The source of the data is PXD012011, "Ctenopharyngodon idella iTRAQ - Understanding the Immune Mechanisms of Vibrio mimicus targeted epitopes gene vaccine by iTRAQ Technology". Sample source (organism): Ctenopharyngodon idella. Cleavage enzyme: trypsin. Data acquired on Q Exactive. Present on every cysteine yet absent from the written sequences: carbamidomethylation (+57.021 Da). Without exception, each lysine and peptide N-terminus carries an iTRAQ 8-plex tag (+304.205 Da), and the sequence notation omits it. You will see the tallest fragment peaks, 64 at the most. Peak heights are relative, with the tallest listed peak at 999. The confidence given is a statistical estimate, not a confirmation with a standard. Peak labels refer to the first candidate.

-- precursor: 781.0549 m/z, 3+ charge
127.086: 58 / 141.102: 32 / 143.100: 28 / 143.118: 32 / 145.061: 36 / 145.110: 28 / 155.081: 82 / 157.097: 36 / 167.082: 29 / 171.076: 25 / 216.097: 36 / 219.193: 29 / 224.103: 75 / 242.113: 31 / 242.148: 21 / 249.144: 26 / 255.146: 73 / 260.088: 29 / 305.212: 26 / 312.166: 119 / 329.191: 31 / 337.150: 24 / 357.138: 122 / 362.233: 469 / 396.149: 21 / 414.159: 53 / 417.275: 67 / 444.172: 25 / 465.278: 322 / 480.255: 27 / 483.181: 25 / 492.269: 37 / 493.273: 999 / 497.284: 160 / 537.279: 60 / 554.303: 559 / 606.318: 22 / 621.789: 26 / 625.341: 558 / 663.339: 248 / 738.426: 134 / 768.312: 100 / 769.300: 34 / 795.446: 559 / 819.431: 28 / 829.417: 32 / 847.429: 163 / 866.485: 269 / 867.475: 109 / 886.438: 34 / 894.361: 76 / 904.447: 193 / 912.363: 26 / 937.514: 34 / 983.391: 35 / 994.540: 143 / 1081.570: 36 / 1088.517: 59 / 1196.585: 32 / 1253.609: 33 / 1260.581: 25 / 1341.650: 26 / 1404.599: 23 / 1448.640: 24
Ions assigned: 329.191: y3 +GPR; 497.284: y5 +PA; 249.144: y5²⁺; 554.303: y6 +G; 625.341: y7 +A; 738.426: y8 +I; 795.446: y9 +G; 866.485: y10 +A; 937.514: y11 +A; 994.540: y12 +G; 1081.570: y13 +S; 1196.585: y14 +D; 1253.609: y15 +G; 362.233: b1 +G; 493.273: b2 +M; 606.318: b3 +P[Oxidation]; 663.339: b4 +G; 847.429: b6 +PS; 904.447: b7 +G; 1088.517: b9 +PS; 1260.581: b11 +GD; 255.146: y2-NH3; 312.166: y3-NH3; 480.255: y5-NH3; 537.279: y6-NH3; 829.417: b6-H2O; 886.438: b7-H2O; 465.278: a2; 819.431: a6; 127.086: int GP-CO; 145.061: int SG; 155.081: int GP; 171.076: int P[Oxidation]G; 216.097: int SGA; 224.103: int GPS-H2O; 242.113: int GPS; 242.148: int AGI; 260.088: int SGD; 357.138: int PSGD; 444.172: int PSGDS; 305.212: whole tag
Proposed peptide: GMP[Oxidation]GPSGPSGDSGAAGIAGPAGPR 0.99
Molecular formula: C90[13C]7H157N30[15N]O34S; Share of listed intensity explained: 87%; Cleavages seen: 18 of 23; Taxon: Ctenopharyngodon idella; Residues whose order the peaks leave open: P5-S6, P8-S9, P20-A21, G22-R24